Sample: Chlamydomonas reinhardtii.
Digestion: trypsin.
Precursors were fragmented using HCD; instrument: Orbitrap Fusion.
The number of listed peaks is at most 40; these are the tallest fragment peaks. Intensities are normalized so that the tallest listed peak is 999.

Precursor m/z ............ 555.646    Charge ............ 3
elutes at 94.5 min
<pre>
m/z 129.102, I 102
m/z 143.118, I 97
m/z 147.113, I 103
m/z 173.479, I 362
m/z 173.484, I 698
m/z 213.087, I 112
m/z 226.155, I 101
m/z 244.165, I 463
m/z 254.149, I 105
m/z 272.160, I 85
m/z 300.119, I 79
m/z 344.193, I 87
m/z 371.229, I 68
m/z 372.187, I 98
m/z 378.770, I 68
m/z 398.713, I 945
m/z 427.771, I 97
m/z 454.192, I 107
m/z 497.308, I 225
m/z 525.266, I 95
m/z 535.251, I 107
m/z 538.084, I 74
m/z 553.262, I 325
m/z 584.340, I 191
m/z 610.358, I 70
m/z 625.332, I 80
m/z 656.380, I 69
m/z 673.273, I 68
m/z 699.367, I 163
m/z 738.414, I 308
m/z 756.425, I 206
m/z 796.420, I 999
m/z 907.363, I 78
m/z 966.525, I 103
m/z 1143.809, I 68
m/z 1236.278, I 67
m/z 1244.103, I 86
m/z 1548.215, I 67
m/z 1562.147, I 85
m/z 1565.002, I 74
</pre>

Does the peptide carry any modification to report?
Negative.

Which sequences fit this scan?
1. AGSGVITLGLPDSPGVPK - high, 99%

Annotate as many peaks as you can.
y1 (147.113) | y2 (244.165) | y5 (497.308) | y6 (584.340) | y7 (699.367) | y8 (796.420) | y8^2 (398.713) | y10 (966.525) | b5 (372.187) | b9 (756.425) | y1-H2O (129.102) | y2-H2O (226.155) | b9-H2O (738.414) | a5 (344.193) | int PD (213.087) | int PGV (254.149) | int TLG (272.160) | int PDS (300.119) | int GVIT (371.229) | int PDSPG (454.192) | int PDSPGV (553.262)

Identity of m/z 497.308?
The identity of the m/z 497.308 peak is y5: the last 5 residues (PGVPK), charge 1+.

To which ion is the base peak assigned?
Peak at m/z 796.420, assigned y8: the last 8 residues (PDSPGVPK), charge 1+.

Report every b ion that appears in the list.
b5 and b9.

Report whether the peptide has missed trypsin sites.
No.